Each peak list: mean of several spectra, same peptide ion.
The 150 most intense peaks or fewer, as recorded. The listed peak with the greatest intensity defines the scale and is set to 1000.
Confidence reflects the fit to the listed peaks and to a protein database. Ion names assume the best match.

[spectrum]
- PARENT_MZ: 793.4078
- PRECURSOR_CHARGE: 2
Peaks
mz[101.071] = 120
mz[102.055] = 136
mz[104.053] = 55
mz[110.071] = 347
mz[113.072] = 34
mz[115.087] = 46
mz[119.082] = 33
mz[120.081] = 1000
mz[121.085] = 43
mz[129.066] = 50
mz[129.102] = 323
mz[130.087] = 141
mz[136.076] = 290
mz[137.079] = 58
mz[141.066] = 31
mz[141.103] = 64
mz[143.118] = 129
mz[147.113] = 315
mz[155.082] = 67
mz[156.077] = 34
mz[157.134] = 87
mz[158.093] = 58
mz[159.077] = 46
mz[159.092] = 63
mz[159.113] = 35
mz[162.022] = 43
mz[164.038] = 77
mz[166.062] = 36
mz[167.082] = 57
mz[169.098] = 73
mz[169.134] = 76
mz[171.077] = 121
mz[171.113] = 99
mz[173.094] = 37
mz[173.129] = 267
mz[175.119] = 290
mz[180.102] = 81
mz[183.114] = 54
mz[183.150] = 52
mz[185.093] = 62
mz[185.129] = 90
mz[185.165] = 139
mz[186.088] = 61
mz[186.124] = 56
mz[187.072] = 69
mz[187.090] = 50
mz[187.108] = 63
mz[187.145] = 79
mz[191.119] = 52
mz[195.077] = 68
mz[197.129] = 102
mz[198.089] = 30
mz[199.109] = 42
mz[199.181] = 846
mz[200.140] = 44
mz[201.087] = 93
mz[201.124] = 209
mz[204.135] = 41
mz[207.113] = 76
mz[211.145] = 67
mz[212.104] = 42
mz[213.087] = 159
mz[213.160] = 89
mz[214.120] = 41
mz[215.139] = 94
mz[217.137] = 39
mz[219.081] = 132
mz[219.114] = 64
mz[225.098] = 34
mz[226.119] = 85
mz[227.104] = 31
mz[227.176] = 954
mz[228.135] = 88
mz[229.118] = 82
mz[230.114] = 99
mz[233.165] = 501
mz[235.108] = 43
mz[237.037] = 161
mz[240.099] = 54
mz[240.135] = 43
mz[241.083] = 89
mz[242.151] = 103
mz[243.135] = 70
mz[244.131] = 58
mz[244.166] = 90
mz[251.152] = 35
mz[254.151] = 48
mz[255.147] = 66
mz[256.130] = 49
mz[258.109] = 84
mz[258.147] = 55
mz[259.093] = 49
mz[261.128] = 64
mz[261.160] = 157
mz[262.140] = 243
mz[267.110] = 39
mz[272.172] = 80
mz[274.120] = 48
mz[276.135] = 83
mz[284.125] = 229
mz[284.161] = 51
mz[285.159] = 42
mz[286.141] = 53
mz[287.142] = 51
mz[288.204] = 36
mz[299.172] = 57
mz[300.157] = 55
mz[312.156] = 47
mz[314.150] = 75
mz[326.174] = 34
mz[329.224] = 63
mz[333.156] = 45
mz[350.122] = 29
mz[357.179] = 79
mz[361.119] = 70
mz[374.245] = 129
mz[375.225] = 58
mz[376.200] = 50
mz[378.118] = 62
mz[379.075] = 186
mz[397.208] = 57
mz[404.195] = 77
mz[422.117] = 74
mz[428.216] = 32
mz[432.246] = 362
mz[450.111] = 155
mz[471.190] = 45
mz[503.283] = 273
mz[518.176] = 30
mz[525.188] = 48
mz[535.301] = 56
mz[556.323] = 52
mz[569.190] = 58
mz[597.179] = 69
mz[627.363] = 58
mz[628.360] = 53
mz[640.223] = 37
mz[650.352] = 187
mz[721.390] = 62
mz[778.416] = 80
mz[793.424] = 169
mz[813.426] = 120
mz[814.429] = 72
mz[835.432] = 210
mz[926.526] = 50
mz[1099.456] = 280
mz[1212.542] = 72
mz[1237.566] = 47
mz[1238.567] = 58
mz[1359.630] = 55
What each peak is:
147.11  y1+ +K
262.14  y2+ +D
375.23  y3+ +L
432.25  y4+ +G
503.28  y5+ +A
650.35  y6+ +F
721.39  y7+ +A
778.42  y8+ +G
835.43  y9+ +G
129.10  y1-H2O+
130.09  y1-NH3+
244.13  y2-H2O+
186.09  int. GGA
242.15  int. AGL
276.14  int. GAF
286.14  int. GLD
333.16  int. GGAF
357.18  int. AGLD
374.25  int. LFI
120.08  imm F
121.09  imm F M+1
Best candidate: [+104.0262]-ILFIC[+57.0215]GGAFAGLDK (prob. 99%)
Chemical formula: C76H112N16O19S | Calculated monoisotopic mass: 1584.8010 Da | Backbone bonds with an ion: 9 of 13 | Protein: ATP-dependent Clp protease ATP-binding subunit ClpX (clpX, P0A6H1) | Location: 243-256 | Taxon: Escherichia coli

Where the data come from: The sample material stems from Escherichia coli. MS2 fragmentation method: HCD.